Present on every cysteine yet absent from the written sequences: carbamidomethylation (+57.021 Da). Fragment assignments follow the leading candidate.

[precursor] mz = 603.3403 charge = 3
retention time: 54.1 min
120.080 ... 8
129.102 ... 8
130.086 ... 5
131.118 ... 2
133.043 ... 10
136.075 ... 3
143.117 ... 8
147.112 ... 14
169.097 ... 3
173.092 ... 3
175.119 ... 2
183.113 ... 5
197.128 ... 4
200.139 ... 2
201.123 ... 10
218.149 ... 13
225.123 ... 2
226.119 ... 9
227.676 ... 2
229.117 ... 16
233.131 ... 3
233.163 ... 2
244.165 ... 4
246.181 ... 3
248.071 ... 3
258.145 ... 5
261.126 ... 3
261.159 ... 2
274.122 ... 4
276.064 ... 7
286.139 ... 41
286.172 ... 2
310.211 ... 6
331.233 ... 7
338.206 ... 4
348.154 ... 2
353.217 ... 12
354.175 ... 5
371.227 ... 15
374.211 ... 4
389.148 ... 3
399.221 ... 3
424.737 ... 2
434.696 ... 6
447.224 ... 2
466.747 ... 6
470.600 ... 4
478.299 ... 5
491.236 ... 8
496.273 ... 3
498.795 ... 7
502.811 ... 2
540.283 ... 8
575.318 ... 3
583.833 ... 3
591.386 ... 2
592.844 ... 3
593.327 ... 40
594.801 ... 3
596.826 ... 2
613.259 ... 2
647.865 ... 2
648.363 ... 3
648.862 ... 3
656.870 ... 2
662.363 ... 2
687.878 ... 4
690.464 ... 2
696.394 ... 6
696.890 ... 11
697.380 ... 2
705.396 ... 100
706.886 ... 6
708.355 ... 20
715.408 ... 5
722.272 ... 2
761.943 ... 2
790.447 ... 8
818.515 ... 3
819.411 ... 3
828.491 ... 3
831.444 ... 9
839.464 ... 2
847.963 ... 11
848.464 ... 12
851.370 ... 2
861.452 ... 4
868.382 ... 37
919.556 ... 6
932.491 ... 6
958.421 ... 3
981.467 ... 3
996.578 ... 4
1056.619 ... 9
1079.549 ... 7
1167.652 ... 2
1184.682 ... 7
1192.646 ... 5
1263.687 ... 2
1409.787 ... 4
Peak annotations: 120.080 [immonium F] | 129.102 [y1-H2O] | 130.086 [y1-NH3] | 147.112 [y1] | 200.139 [y2-H2O] | 201.123 [a2] | 218.149 [y2] | 226.119 [internal-PQ] | 229.117 [b2] | 233.163 [internal-LF-CO] | 258.145 [a3] | 261.159 [internal-LF] | 286.139 [b3] | 331.233 [y3] | 354.175 [internal-PQQ] | 371.227 [a4] | 399.221 [b4] | 478.299 [y4] | 491.236 [internal-PQQH] | 496.273 [b5] | 583.833 [y10-H2O^2+] | 591.386 [y5] | 592.844 [y10^2+] | 647.865 [y11-H2O^2+] | 648.363 [y11-NH3^2+] | 648.862 [y11-NH3^2+ iso1] | 656.870 [y11^2+] | 690.464 [y6] | 696.394 [y12-H2O^2+] | 696.890 [y12-NH3^2+] | 705.396 [y12^2+] | 761.943 [y13^2+] | 790.447 [y14^2+] | 818.515 [y7] | 831.444 [b15^2+] | 847.963 [y15^2+] | 848.464 [y15^2+ iso1] | 919.556 [y8] | 1056.619 [y9] | 1167.652 [y10-NH3] | 1184.682 [y10] | 1409.787 [y12]
Candidates: {"IN(deam)GIPQQHTQVLFIAK": "99%"}
Modified residues: deamidation on N2
Elemental formula: C83H134N22O23
Theoretical neutral mass: 1806.9992 Da
Precursor mass error: -0.1 ppm
Explained intensity: 55%
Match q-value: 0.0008
Protein match: Cell adhesion molecule CEACAM5 (CEACAM5, P06731)
Protein positions: 629-644
Taxon: Homo sapiens

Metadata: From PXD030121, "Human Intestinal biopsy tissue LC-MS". The origin of the sample is Homo sapiens. Proteolysis was carried out with trypsin. Tandem mass spectra were obtained on Orbitrap Exploris 480 by means of HCD fragmentation.